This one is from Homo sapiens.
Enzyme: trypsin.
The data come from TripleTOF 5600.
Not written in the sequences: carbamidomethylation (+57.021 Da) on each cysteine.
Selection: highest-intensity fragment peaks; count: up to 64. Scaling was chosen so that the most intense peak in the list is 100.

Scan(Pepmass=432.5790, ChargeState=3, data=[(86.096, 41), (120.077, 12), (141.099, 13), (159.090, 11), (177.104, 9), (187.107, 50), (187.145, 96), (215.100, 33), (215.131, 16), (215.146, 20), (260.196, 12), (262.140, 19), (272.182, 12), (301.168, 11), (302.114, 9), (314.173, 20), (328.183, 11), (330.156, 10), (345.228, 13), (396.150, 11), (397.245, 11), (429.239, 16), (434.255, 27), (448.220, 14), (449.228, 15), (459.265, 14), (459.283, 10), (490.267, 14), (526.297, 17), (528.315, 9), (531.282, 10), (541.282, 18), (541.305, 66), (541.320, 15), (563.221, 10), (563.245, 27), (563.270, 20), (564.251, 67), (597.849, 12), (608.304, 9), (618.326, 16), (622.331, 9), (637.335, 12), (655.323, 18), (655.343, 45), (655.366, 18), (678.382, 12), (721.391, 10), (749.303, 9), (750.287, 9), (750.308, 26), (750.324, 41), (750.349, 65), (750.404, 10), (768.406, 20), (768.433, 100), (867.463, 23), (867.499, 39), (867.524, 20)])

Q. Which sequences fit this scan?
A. TLDVVLEEHLK (almost certain, 99%)

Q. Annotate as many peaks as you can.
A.
  260.20 y2+
  526.30 y4+
  655.34 y5+
  328.18 y5++
  768.43 y6+
  867.50 y7+
  434.26 y7++
  541.31 y9++
  597.85 y10++
  429.24 b4+
  528.32 b5+
  637.34 y5-H2O+
  187.15 a2+
  314.17 int DVV
  86.10 Imm-L/I

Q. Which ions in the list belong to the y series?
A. y2, y4, y5, y6, y7, y9 and y10.

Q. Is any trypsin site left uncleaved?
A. No missed sites.

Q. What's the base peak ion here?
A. m/z 768.433 is due to y6+, that is, the last 6 residues (LEEHLK), charge 1+.